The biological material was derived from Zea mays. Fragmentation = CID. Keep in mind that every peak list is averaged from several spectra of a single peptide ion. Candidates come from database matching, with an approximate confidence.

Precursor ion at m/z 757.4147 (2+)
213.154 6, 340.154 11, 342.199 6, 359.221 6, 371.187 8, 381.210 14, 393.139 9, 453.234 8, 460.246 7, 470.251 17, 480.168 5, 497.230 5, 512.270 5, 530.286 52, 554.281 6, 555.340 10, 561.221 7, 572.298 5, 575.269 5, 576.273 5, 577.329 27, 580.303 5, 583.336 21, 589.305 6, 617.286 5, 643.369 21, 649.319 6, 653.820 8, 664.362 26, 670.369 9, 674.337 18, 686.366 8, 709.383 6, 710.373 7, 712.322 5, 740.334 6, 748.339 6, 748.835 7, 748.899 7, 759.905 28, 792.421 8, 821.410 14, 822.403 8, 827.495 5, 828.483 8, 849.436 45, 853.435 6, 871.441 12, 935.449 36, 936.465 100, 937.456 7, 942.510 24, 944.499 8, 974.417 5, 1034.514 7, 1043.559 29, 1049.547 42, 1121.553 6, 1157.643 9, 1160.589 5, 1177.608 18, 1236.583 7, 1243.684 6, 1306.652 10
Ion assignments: 530.29 is y5+; 643.37 is y6+; 827.50 is y8+; 942.51 is y9+; 1043.56 is y10+; 1243.68 is y12+; 686.37 is y13++; 572.30 is b6+; 871.44 is b9+; 512.27 is y5-H2O+; 340.15 is b4-H2O+; 453.23 is b5-H2O+; 554.28 is b6-H2O+; 740.33 is b8-H2O+; 853.44 is b9-H2O+; 748.90 is prec-NH3++
Interpretation: AAQSLTDAIIPSAQK
ID confidence: confident, 99%
Runners-up: none
Modified residues: none; Calculated mass: 1512.8148 Da; Explained intensity: 25%; Order not fixed by the main ion series: S4-L5, A8-I9, P11-K15